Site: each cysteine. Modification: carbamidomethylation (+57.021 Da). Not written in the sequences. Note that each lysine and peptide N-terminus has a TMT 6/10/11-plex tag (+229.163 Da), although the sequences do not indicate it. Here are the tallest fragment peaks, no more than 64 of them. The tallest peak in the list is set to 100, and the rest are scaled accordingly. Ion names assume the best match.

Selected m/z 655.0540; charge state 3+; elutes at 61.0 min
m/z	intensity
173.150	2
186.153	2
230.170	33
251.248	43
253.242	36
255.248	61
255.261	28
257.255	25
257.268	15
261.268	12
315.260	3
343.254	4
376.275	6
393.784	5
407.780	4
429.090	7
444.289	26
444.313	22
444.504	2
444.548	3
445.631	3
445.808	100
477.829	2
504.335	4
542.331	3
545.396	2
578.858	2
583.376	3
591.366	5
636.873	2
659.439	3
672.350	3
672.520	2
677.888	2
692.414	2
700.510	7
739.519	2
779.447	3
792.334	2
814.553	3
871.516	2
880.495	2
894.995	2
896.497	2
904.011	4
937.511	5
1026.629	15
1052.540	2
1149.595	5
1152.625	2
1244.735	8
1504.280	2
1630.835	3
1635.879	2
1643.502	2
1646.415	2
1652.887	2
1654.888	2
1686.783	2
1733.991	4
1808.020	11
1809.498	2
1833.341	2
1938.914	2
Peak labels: 230.170 = cleaved tag; 315.260 = a1+; 343.254 = b1+; 376.275 = y1+; 407.780 = b3++; 504.335 = y2+; 542.331 = b6++; 591.366 = y3+; 672.520 = a2+; 677.888 = b9-H2O++; 692.414 = y4+; 700.510 = b2+; 779.447 = y5+; 814.553 = b3+; 880.495 = y6+; 937.511 = y7+; 1026.629 = b5+; 1052.540 = y8+; 1149.595 = y9+
Top candidate: IKNPDGTSTSQK - probable, 90%
Elemental formula: C76[13C]12H150N19[15N]3O27; Calculated mass: 1962.1354 Da; Mass error: +2.4 ppm; Intensity explained: 19%; Backbone bonds with an ion: 11 of 11; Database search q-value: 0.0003; Protein: Pyridoxal kinase (A0A3Q2EAE0); Location: 201-212; Species: Cyprinodon variegatus; Residues whose order the peaks leave open: none

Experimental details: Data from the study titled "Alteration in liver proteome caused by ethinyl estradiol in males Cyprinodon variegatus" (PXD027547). Sample species: Cyprinodon variegatus. Recorded for this sample: run type: fraction series; material: liver; sex: male; TMT mix: 5 ethinyl estradiol 100 ng/L pools and 5 solvent control (DMSO) pools; time: 7 days exposure. The protease here was trypsin. Instrument: LTQ Orbitrap Elite.